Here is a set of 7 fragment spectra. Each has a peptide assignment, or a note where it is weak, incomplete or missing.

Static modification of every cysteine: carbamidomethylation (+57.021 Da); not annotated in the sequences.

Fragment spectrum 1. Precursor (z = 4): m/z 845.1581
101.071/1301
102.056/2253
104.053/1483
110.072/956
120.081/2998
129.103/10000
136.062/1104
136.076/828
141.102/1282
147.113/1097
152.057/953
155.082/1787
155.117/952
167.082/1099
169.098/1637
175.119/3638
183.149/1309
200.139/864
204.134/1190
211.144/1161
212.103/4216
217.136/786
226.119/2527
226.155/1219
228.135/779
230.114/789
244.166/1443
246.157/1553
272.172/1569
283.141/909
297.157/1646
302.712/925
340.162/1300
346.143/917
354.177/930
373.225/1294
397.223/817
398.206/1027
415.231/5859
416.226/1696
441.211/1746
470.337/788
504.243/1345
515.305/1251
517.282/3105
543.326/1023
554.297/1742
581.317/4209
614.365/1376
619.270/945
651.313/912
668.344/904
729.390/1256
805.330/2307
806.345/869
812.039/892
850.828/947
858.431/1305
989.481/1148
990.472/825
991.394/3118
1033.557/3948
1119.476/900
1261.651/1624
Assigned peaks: y1 (175.119) | y5 (581.317) | y10 (1033.557) | y10++ (517.282) | y12 (1261.651) | b5-H3PO4 (441.211) | b6-H3PO4 (554.297) | b7-H3PO4 (668.344) | internal-GPG (212.103) | internal-PAG (226.119) | internal-NPA (283.141) | internal-PGAA (297.157) | internal-NPAG (340.162) | internal-PTM(+15.99) (346.143) | imm(Q) (101.071) | imm(M) (104.053) | imm(H) (110.072)
Best match: S(+79.97)GSLNINPNPAGPGAAPTM(+15.99)IASPMPGGQLPATHR selected as M+2
Assignment confidence: toss-up, 40%
Other contenders: SGS(+79.97)LNINPNPAGPGAAPTM(+15.99)IASPMPGGQLPATHR selected as M+2 - long shot, 15%
Localization is not certain.

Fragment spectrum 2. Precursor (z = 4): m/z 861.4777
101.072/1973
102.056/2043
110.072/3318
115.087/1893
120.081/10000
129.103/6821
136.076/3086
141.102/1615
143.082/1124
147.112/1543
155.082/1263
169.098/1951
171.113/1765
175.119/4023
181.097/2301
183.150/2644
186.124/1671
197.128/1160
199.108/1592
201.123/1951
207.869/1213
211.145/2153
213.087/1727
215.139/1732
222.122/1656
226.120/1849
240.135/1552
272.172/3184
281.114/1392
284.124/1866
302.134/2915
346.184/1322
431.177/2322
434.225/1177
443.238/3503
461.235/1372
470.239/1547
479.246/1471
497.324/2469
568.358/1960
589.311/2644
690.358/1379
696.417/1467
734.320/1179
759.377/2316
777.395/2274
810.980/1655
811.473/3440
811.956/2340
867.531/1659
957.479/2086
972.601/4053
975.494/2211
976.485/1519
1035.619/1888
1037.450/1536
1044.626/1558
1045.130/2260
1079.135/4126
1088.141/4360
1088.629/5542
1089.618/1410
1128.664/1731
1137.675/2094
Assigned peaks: y1 (175.119) | y2 (272.172) | y4 (497.324) | y5 (568.358) | y6 (696.417) | y15++ (810.980) | y16++ (867.531) | y18++ (972.601) | b5 (589.311) | b6 (690.358) | b7 (777.395) | b9 (975.494) | y20-H3PO4++ (1035.619) | y21-H3PO4++ (1079.135) | y22-H3PO4++ (1128.664) | b7-H2O (759.377) | b9-H2O (957.479) | b9-H2O++ (479.246) | imm(Q) (101.072) | imm(F) (120.081)
Best match: RFDAVTSPTLVSGS(+79.97)PLITSRPVTVAIQAPKPR selected as M+1
Assignment confidence: toss-up, 60%
Other contenders: RFDAVTS(+79.97)PTLVSGSPLITSRPVTVAIQAPKPR selected as M+1 - long shot, 15%; RFDAVTSPTLVS(+79.97)GSPLITSRPVTVAIQAPKPR selected as M+1 - long shot, 10%
Localization is not certain.
Source protein: Involucrin repeat protein (NCU02793, V5IRA6) | Organism: Neurospora crassa

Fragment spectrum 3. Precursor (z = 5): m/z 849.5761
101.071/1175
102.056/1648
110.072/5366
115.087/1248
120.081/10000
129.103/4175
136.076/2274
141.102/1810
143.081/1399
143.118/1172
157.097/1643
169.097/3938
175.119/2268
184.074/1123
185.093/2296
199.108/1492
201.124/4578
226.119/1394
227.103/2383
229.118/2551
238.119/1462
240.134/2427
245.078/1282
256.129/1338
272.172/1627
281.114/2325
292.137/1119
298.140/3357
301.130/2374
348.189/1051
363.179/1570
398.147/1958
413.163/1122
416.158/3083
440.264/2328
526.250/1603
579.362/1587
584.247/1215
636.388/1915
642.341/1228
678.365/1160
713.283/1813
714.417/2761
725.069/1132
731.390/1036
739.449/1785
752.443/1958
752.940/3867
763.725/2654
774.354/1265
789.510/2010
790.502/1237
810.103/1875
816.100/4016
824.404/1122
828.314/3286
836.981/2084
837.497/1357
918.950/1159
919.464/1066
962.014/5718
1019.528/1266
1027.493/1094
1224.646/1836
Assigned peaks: y1 (175.119) | y2 (272.172) | y7 (739.449) | y12++ (678.365) | y17++ (962.014) | y18++ (1019.528) | b2 (301.130) | b3 (416.158) | b5 (584.247) | b6 (713.283) | b7 (828.314) | b3-H2O (398.147) | internal-PAE (298.140) | internal-PEAID (526.250) | imm(E) (102.056) | imm(H) (110.072) | imm(Y) (136.076)
Best match: HYDPAEDPS(+79.97)DDDEEVPEAIDPNKIDMDRVDGLSPLPR selected as M+2
Assignment confidence: very likely, 90%
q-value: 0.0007 | Source protein: Glc8 protein (NCU08859, V5ILS5) | Organism: Neurospora crassa

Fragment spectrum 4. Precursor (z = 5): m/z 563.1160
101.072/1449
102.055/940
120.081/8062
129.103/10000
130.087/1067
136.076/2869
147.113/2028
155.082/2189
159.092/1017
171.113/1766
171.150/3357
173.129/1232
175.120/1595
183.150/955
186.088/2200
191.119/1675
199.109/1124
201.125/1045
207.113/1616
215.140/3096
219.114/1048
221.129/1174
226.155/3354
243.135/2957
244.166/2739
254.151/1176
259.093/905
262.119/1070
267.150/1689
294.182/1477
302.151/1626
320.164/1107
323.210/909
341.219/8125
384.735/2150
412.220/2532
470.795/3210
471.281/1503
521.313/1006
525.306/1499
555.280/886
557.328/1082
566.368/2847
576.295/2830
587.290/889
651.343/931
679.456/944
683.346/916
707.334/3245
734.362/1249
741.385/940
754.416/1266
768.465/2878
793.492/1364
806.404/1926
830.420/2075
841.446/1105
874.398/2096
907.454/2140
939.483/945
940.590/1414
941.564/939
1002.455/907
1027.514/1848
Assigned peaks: y1 (147.113) | y2 (244.166) | y3 (341.219) | y3++ (171.113) | y5 (566.368) | y6 (679.456) | y7 (793.492) | y9++ (521.313) | b12++ (651.343) | y1-H2O (129.103) | y1-NH3 (130.087) | y2-H2O (226.155) | y3-H2O (323.210) | b7-NH3 (754.416) | b16-NH3++ (841.446) | a2 (207.113) | internal-ATF-H2O (302.151) | internal-ATF (320.164) | imm(Q) (101.072) | imm(E) (102.055) | imm(F) (120.081) | imm(Y) (136.076)
Best match: AYKPTPIKESDALGQVATFNLPKPPK selected as M+1
Assignment confidence: very likely, 85%
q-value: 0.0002 | Source protein: ATP synthase subunit H (NCU03199, Q7SGX0) | Organism: Neurospora crassa

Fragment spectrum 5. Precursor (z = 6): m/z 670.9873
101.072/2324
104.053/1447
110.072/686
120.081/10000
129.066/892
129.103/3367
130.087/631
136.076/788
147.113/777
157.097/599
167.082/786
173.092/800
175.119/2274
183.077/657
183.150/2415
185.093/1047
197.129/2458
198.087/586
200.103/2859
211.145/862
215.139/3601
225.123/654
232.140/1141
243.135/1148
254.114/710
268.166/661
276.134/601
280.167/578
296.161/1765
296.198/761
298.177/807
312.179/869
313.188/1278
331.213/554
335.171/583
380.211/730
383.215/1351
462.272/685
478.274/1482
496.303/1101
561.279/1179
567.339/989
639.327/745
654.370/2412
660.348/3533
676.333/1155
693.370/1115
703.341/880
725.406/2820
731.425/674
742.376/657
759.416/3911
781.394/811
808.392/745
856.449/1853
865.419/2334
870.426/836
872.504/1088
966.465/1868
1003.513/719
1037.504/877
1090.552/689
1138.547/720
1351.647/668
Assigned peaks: y1 (175.119) | y2 (312.179) | y3 (383.215) | y4 (496.303) | y5 (567.339) | y6 (654.370) | y7 (725.406) | y8 (856.449) | y9 (1003.513) | y9+++ (335.171) | y10 (1090.552) | y13 (1351.647) | y13++ (676.333) | y15++ (781.394) | b2 (243.135) | b2-H2O (225.123) | b3-H2O (296.161) | a2 (215.139) | internal-PS-CO (157.097) | internal-PS-H2O (167.082) | internal-TA (173.092) | internal-PI-CO (183.150) | internal-PS (185.093) | internal-AQ (200.103) | internal-PI (211.145) | internal-QF (276.134) | internal-SPI-H2O (280.167) | internal-SPI (298.177) | internal-IAQ (313.188) | imm(Q) (101.072) | imm(M) (104.053) | imm(H) (110.072) | imm(F) (120.081)
Best match: EIAQPTGDKTAAQFSVS(+79.97)PSTFQSPISSSSFMASALAHR selected as M+1
Assignment confidence: long shot, 35%
Other contenders: EIAQPTGDKTAAQFSVSPSTFQS(+79.97)PISSSSFMASALAHR selected as M+1 - long shot, 20%; EIAQPTGDKTAAQFS(+79.97)VSPSTFQSPISSSSFMASALAHR selected as M+1 - long shot, 10%; EIAQPTGDKT(+79.97)AAQFSVSPSTFQSPISSSSFMASALAHR selected as M+1 - long shot, 5%
Localization is not certain.

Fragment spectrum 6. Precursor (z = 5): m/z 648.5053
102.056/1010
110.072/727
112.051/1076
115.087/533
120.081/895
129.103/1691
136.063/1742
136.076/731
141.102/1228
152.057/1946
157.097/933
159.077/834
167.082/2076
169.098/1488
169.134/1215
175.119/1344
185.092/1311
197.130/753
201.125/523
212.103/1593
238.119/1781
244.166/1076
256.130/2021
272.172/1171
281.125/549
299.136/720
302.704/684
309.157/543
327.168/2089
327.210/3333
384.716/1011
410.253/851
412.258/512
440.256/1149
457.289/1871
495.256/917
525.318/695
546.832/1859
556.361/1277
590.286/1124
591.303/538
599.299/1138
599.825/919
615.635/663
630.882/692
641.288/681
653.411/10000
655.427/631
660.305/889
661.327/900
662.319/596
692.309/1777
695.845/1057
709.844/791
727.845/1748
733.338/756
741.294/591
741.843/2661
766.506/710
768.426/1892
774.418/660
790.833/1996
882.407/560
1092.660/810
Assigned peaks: y2 (244.166) | y4 (457.289) | y5 (556.361) | y6 (653.411) | y6++ (327.210) | y7 (766.506) | y11 (1092.660) | y11++ (546.832) | y13++ (630.882) | y1-H2O (129.103) | y4-NH3 (440.256) | b13-H3PO4++ (741.294) | b14-H3PO4++ (790.833) | internal-SPA-H2O (238.119) | internal-SPA (256.130) | internal-PNS-H2O (281.125) | internal-PNS (299.136) | internal-APSA (327.168) | internal-PVGR (410.253) | internal-PAPSAA (495.256) | imm(E) (102.056)
Best match: NS(+79.97)M(+15.99)RPATESREGS(+79.97)VPNSPAPSAALPVGRPK selected as M+2
Assignment confidence: long shot, 20%
Other contenders: NS(+79.97)M(+15.99)RPATES(+79.97)REGSVPNSPAPSAALPVGRPK selected as M+2 - long shot, 20%; NS(+79.97)M(+15.99)RPAT(+79.97)ESREGSVPNSPAPSAALPVGRPK selected as M+2 - long shot, 15%; NSM(+15.99)RPAT(+79.97)ESREGS(+79.97)VPNSPAPSAALPVGRPK selected as M+2 - long shot, 10%
Localization is not certain.

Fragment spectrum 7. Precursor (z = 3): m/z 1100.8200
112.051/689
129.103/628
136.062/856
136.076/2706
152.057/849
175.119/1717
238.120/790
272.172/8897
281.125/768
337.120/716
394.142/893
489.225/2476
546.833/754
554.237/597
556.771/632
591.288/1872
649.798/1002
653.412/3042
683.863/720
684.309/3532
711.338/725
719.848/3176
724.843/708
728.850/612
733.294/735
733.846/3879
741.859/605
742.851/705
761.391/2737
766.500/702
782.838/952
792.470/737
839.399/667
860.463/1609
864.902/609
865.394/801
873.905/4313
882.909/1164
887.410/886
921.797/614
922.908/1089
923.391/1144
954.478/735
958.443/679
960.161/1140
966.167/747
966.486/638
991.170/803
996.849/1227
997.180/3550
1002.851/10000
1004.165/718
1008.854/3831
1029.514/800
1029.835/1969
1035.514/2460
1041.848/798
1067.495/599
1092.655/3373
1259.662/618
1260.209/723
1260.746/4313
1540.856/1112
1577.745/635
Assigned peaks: y6 (653.412) | y7 (766.500) | y11 (1092.655) | y11++ (546.833) | y13 (1260.746) | b4 (489.225) | b8 (887.410) | y1-H2O (129.103) | y16-H3PO4 (1540.856) | y17-H2O++ (860.463) | b10-H3PO4++ (556.771) | b12-H3PO4++ (649.798) | b13-H3PO4++ (733.294) | b14-H3PO4++ (782.838)
Best match: NSMRPATES(+79.97)REGS(+79.97)VPNS(+79.97)PAPSAALPVGRPK
Assignment confidence: likely, 75%
Other contenders: NSMRPAT(+79.97)ESREGS(+79.97)VPNS(+79.97)PAPSAALPVGRPK - long shot, 10%
Localization is not certain.
Source protein: Translation initiation factor 4B (NCU00457, Q7RXY7) | Organism: Neurospora crassa

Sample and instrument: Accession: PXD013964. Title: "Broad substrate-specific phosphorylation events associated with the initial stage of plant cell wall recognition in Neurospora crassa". Material from Neurospora crassa was analysed. Digestion: trypsin. The spectra were recorded on Q Exactive.